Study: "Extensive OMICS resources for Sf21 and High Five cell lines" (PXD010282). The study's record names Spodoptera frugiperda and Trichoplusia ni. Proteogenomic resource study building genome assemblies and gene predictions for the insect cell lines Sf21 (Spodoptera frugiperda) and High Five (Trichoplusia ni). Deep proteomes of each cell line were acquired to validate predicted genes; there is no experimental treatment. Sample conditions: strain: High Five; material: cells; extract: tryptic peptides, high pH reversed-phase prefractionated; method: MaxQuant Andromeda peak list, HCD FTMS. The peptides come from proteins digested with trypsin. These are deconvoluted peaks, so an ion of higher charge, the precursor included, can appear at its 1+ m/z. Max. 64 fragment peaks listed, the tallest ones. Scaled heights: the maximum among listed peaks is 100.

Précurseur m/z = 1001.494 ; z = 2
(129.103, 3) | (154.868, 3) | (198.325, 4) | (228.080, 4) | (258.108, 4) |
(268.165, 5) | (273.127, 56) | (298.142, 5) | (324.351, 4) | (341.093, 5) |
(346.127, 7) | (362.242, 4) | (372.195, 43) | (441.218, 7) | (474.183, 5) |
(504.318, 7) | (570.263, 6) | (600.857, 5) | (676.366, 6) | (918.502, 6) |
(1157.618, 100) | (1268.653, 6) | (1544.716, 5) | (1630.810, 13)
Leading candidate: [+42.0106]-MVVSEEQPAAIEGDAASKK [90%]
Modified residues: acetylation on the N-terminus
Formula: C84H140N22O32S
Order taken from the database: M1-V2, S4-Q7, P8-A10, I11-E12, G13-D14, S17-K19
Fragment matches:
(129.103, 3) [y1-H2O+] | (154.868, 3) [?] | (198.325, 4) [?] | (228.080, 4) [?] | (258.108, 4) [int(EQ)] |
(268.165, 5) [?] | (273.127, 56) [b2+] | (298.142, 5) [?] | (324.351, 4) [?] | (341.093, 5) [?] |
(346.127, 7) [int(SEE)] | (362.242, 4) [y3+] | (372.195, 43) [b3+] | (441.218, 7) [b4-H2O+] | (474.183, 5) [int(SEEQ)] |
(504.318, 7) [y5+] | (570.263, 6) [b5-H2O+] | (600.857, 5) [?] | (676.366, 6) [y7+] | (918.502, 6) [y9+] |
(1157.618, 100) [y12+] | (1268.653, 6) [y13-NH3+] | (1544.716, 5) [?] | (1630.810, 13) [y16+]